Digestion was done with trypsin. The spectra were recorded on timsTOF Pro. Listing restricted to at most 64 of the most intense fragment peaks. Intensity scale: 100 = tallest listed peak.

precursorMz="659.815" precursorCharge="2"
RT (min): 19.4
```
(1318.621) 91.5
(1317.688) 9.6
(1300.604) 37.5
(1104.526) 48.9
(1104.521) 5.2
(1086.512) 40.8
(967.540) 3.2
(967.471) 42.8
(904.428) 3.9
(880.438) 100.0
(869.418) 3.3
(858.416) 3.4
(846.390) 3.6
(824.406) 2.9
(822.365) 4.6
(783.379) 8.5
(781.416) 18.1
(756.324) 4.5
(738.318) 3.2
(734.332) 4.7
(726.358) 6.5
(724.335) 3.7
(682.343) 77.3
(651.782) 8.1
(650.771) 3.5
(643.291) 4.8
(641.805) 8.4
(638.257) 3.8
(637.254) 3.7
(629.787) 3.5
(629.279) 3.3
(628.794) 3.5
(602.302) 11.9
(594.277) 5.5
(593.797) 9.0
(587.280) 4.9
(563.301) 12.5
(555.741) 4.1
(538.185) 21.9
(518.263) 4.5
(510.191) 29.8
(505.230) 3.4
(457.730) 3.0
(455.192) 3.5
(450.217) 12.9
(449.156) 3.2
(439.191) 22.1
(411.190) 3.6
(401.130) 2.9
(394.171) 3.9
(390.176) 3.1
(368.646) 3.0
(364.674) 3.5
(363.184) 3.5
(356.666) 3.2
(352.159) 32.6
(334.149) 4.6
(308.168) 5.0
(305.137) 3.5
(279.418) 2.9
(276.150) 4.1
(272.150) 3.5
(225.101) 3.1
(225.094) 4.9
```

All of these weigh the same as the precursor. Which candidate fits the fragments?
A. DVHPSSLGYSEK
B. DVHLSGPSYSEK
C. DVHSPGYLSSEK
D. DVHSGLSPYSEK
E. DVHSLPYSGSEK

Option: C; peptide: DVHSPGYLSSEK.

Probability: 0.99
Peaks accounted for:
ion	m/z
y2+	276.150
y3+	363.184
y4+	450.217
y5+	563.301
y6+	726.358
y7+	783.379
y8+	880.438
y9+	967.471
y10+	1104.526
y11++	602.302
b3+	352.159
b4+	439.191
b7+	756.324
b8+	869.418
y10-H2O+	1086.512
y11-NH3++	593.797
b3-H2O+	334.149
b7-H2O+	738.318
precursor+	1318.621